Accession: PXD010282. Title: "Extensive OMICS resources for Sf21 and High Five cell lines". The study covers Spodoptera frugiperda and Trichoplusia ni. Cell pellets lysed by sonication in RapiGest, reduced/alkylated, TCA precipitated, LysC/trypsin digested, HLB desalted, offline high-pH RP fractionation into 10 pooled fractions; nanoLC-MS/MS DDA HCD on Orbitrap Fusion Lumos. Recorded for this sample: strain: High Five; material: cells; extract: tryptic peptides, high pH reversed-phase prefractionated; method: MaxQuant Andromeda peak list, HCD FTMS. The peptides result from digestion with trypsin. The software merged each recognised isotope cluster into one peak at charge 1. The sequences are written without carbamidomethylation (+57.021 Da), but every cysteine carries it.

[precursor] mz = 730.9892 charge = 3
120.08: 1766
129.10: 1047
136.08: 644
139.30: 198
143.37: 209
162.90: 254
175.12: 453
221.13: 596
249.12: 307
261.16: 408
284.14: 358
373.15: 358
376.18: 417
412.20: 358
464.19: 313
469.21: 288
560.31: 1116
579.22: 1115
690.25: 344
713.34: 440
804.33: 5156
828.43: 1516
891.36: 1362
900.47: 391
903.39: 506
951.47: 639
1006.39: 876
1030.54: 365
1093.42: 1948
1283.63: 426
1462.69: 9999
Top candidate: TFKPWQYFSDSPQDCER (0.99)
PTMs: only the fixed ones | Formula: C98H135N25O31S | Theoretical neutral mass: 2189.9477 Da | Precursor error: -0.9 ppm | Intensity explained: 48% | Protein: LOW QUALITY PROTEIN: laminin subunit alpha (LOC113499980, A0A7E5W722) | Position in protein: 45-61 | Taxon: Trichoplusia ni | Order not shown by the fragments: T1-F2, K3-Y7, P12-Q13, C15-E16
Assigned peaks:
120.08: 1766 (imm F)
129.10: 1047 (?)
136.08: 644 (imm Y)
139.30: 198 (?)
143.37: 209 (?)
162.90: 254 (?)
175.12: 453 (y1)
221.13: 596 (a2)
249.12: 307 (b2)
261.16: 408 (?)
284.14: 358 (int(PW))
373.15: 358 (?)
376.18: 417 (?)
412.20: 358 (int(PWQ))
464.19: 313 (y3)
469.21: 288 (?)
560.31: 1116 (?)
579.22: 1115 (y4)
690.25: 344 (y5-17)
713.34: 440 (?)
804.33: 5156 (y6)
828.43: 1516 (?)
891.36: 1362 (y7)
900.47: 391 (?)
903.39: 506 (?)
951.47: 639 (b7)
1006.39: 876 (y8)
1030.54: 365 (?)
1093.42: 1948 (y9)
1283.63: 426 (?)
1462.69: 9999 (?)